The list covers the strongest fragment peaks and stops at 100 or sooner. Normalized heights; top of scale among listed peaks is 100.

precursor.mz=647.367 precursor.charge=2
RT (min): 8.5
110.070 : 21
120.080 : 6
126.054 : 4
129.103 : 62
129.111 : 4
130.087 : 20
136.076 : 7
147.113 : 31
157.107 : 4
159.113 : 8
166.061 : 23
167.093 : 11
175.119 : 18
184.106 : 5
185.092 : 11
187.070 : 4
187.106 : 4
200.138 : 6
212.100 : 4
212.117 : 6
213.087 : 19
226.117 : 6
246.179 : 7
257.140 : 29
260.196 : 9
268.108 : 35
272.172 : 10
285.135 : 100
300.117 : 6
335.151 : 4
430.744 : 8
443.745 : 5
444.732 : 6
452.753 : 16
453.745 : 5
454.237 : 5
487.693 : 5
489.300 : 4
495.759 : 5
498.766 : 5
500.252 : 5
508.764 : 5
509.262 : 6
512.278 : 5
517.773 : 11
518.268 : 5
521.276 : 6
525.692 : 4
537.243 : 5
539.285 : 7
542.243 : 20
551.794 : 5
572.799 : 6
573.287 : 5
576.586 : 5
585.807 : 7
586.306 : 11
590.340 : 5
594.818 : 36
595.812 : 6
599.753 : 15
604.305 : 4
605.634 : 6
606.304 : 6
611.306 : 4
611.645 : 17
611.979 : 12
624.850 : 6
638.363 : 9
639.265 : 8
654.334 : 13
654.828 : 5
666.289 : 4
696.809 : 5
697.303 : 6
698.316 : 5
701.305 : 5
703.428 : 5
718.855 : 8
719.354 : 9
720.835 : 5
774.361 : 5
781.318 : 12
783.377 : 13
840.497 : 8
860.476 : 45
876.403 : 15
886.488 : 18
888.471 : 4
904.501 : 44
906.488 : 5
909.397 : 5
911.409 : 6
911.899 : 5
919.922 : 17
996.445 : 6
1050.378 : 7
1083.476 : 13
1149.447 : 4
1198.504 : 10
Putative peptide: (cam)-GPNKHTLTQIK [more likely than not, 75%]
Labelled peaks: 129.103: y(1)-H2O; 147.113: y(1); 110.070: imm H; 130.087: y(1)-NH3; 517.773: b(9)²⁺; 260.196: y(2); 638.363: precursor-H2O²⁺; 840.497: y(7); 509.262: b(9)-NH3²⁺; 444.732: b(8)-H2O²⁺; 453.745: b(8)²⁺; 703.428: y(6); 573.287: b(5)-H2O; 454.237: b(4); 906.488: b(8); 508.764: b(9)-H2O²⁺; 184.106: a(2); 590.340: y(10)²⁺; 888.471: b(8)-H2O; 489.300: y(4); 212.100: b(2)

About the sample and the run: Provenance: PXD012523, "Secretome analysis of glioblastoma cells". Organism: Homo sapiens. Conditions of this sample: strain: LN308 glioblastoma cell line; material: conditioned medium (secretome); medium: serum-free DMEM; extract: ethanol-precipitated proteins, tryptic digest. The protease here was trypsin. Instrument used: Q Exactive. Fragmentation used: HCD.